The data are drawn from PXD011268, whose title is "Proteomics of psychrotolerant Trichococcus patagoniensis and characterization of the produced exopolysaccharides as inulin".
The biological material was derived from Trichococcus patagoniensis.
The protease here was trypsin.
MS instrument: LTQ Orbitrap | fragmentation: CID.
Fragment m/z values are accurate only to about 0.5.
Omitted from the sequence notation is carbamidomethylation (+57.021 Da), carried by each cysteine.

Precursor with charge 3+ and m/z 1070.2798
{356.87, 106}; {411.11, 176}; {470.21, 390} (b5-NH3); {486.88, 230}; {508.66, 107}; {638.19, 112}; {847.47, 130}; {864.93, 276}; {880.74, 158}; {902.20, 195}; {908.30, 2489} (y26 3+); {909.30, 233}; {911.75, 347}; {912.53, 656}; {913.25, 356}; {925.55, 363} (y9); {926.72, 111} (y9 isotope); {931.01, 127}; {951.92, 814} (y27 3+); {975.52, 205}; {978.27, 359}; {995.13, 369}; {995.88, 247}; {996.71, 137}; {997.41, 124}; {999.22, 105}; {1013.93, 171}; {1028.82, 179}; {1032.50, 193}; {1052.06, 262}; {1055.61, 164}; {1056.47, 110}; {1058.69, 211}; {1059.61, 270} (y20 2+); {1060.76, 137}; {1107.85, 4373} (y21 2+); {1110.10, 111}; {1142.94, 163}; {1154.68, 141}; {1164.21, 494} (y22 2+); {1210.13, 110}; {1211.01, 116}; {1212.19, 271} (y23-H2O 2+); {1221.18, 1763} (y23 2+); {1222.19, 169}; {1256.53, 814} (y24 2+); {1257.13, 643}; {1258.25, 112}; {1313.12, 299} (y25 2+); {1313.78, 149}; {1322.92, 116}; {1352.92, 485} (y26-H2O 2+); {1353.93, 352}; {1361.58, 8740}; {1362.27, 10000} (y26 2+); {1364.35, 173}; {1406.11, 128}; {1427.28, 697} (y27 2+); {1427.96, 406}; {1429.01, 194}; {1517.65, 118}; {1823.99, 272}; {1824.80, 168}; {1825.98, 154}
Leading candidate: IGNAMPLANIPVGTVIHNIETKPGKGGQLIR, probability 0.90
PTMs: none
Theoretical neutral mass: 3207.7914 Da
Precursor error: +8.1 ppm
Matched intensity: 56%
Bonds covered: 9 of 30
Order not fixed by the main ion series: I1-A4, V12-K22, P23-R31